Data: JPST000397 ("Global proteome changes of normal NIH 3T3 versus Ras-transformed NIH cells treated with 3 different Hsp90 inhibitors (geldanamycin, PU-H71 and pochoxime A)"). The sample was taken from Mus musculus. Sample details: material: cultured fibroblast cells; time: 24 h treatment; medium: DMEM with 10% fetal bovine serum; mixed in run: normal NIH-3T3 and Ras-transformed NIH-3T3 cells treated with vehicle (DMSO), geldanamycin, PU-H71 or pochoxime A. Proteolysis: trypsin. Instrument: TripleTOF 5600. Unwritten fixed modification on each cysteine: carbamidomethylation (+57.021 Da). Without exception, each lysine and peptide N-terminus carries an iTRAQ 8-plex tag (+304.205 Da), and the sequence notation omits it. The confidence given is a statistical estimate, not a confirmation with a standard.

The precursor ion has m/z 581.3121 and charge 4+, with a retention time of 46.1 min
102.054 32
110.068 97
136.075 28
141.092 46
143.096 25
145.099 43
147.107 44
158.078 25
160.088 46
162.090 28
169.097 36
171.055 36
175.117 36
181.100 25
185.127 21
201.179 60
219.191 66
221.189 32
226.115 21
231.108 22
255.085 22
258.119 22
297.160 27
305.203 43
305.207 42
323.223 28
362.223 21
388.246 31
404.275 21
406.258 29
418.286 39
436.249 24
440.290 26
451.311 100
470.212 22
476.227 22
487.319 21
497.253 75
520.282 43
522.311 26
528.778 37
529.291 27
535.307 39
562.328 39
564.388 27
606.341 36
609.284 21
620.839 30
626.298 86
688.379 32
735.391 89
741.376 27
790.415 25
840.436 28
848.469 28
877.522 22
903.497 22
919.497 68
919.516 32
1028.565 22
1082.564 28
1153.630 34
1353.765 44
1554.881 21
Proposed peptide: TEAEIAHIALETLEGHQR
How sure: very high, 99%
Theoretical neutral mass: 2321.2282 Da | Precursor mass error: -3.8 ppm | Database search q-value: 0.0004
Fragment annotation:
102.05 immonium E
110.07 immonium H
175.12 y(1)
406.26 b(1)
476.23 y(8)-H2O^2
497.25 y(4)
528.78 b(7)^2
535.31 b(2)
606.34 b(3)
609.28 y(5)-NH3
620.84 b(9)^2
626.30 y(5)
735.39 b(4)
840.44 y(7)
848.47 b(5)
919.50 b(6)
1082.56 y(9)
1353.77 b(10)